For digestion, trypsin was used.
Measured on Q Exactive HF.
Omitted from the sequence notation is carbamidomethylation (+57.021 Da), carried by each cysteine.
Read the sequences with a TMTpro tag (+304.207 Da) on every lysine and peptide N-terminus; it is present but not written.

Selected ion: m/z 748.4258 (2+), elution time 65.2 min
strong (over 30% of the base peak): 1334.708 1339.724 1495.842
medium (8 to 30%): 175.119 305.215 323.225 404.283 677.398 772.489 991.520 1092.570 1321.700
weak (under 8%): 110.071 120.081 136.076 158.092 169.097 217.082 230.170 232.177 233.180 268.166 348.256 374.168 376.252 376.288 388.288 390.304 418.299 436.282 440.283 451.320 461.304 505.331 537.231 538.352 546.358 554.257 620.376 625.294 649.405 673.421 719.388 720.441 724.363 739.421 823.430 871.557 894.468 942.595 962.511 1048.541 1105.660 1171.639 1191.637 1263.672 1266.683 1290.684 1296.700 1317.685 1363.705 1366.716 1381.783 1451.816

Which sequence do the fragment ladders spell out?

The neutral mass is 1494.837 Da for the 2+ precursor at m/z 748.4258.

From a start of water plus a proton (19.018), the y ions read from the C-terminal end:
y1 175.119: +156.101 = R
y 554.257: +379.138 = a gap that this step does not resolve
y 625.294: +71.037 = A
y 724.363: +99.069 = V
y 823.430: +99.067 = V
y 894.468: +71.038 = A
y 991.520: +97.052 = P
y 1092.570: +101.050 = T
Difference between MH+ and the last y ion: 403.27 = V with the terminal +304.21

b-ion series, N-terminus onward, starting at 1.007 (a proton):
b1 404.283: +403.276 = V with the terminal +304.21
b2 505.331: +101.048 = T
b4 673.421: +168.090 = a gap (could be A + P, in either order)
b5 772.489: +99.068 = V
b6 871.557: +99.068 = V
b7 942.595: +71.038 = A
b8 1105.660: +163.065 = Y
Final b -> MH+ less water: 372.17 = maybe W + W

Between the cleavages of b 1105.660 and y 175.119, by the precursor mass: 216.07 = a gap (could be D + T, or E + S, in either order)

So far the sequence reads VTPAVVAY[gap 216.07]R, with masses in place of the unread parts.

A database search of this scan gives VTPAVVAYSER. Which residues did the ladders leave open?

SE accounts for the 216.07 gap (calc. 216.075).
Its calculated mass is 1494.837 Da, and the precursor gives 1494.837.

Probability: 0.99
Annotated peaks: prec+ = 1495.84; y9+ = 991.52; y10+ = 1092.57; b1+ = 404.28; y1+ = 175.12; b5+ = 772.49; cleaved tag = 305.22; b2+ = 505.33; b4+ = 673.42; a1+ = 376.29; b6+ = 871.56; Imm-Y = 136.08; b7+ = 942.60; y5+ = 625.29; y6+ = 724.36; prec-H2O++ = 739.42; y3-NH3+ = 374.17; y7+ = 823.43; internal PAV = 268.17; y1-NH3+ = 158.09; y4+ = 554.26; y8+ = 894.47; y4-NH3+ = 537.23; b8+ = 1105.66